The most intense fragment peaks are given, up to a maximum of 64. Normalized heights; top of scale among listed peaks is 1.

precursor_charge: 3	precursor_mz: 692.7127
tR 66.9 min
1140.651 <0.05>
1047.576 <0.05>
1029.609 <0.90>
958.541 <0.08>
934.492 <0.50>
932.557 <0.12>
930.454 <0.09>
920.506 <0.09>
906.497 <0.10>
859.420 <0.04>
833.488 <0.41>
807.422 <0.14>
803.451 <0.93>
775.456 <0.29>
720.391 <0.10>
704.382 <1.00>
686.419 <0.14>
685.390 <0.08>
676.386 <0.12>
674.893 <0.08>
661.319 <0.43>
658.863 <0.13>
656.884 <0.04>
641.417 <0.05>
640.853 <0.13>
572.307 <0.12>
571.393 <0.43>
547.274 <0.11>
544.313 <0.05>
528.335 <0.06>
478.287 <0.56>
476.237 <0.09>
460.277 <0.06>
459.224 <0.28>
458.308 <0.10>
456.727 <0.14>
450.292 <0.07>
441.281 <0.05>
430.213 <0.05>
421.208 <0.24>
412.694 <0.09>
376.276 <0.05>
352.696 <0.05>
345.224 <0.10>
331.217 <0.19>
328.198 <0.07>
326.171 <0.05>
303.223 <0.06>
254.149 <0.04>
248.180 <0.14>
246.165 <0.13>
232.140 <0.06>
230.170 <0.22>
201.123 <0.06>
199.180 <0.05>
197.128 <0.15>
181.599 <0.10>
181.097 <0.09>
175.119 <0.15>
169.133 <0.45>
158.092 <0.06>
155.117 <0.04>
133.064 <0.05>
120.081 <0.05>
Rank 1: (+229.16)-DMANPTALLLSAVMMLR (fairly confident)
Modifications: a TMT 6/10/11-plex tag on the N-terminus; Formula: C87[13C]4H159N22[15N]O25S3; Error: +0.9 ppm; Explained intensity: 14%; Bonds covered: 9 of 16; Protein match: Isocitrate dehydrogenase [NAD] subunit alpha, mitochondrial (Idh3a, Q99NA5); Organism: Rattus norvegicus
Peak annotations:
1140.651 <0.05> (n/a)
1047.576 <0.05> (n/a)
1029.609 <0.90> (n/a)
958.541 <0.08> (n/a)
934.492 <0.50> (n/a)
932.557 <0.12> (n/a)
930.454 <0.09> (b7)
920.506 <0.09> (y8)
906.497 <0.10> (n/a)
859.420 <0.04> (b6)
833.488 <0.41> (n/a)
807.422 <0.14> (y7)
803.451 <0.93> (n/a)
775.456 <0.29> (n/a)
720.391 <0.10> (y6)
704.382 <1.00> (n/a)
686.419 <0.14> (n/a)
685.390 <0.08> (n/a)
676.386 <0.12> (n/a)
674.893 <0.08> (n/a)
661.319 <0.43> (b4)
658.863 <0.13> (n/a)
656.884 <0.04> (n/a)
641.417 <0.05> (n/a)
640.853 <0.13> (n/a)
572.307 <0.12> (n/a)
571.393 <0.43> (n/a)
547.274 <0.11> (b3)
544.313 <0.05> (n/a)
528.335 <0.06> (n/a)
478.287 <0.56> (n/a)
476.237 <0.09> (b2)
460.277 <0.06> (n/a)
459.224 <0.28> (n/a)
458.308 <0.10> (n/a)
456.727 <0.14> (n/a)
450.292 <0.07> (n/a)
441.281 <0.05> (n/a)
430.213 <0.05> (n/a)
421.208 <0.24> (n/a)
412.694 <0.09> (n/a)
376.276 <0.05> (n/a)
352.696 <0.05> (n/a)
345.224 <0.10> (n/a)
331.217 <0.19> (n/a)
328.198 <0.07> (n/a)
326.171 <0.05> (n/a)
303.223 <0.06> (n/a)
254.149 <0.04> (n/a)
248.180 <0.14> (n/a)
246.165 <0.13> (n/a)
232.140 <0.06> (n/a)
230.170 <0.22> (tag ion)
201.123 <0.06> (n/a)
199.180 <0.05> (n/a)
197.128 <0.15> (n/a)
181.599 <0.10> (n/a)
181.097 <0.09> (n/a)
175.119 <0.15> (y1)
169.133 <0.45> (n/a)
158.092 <0.06> (y1-NH3)
155.117 <0.04> (n/a)
133.064 <0.05> (n/a)
120.081 <0.05> (n/a)

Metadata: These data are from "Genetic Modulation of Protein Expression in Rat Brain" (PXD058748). Sample source (organism): Rattus norvegicus. Recorded for this sample: material: whole brain. The protease here was trypsin. The spectra come from Orbitrap Fusion, and fragmentation was by HCD.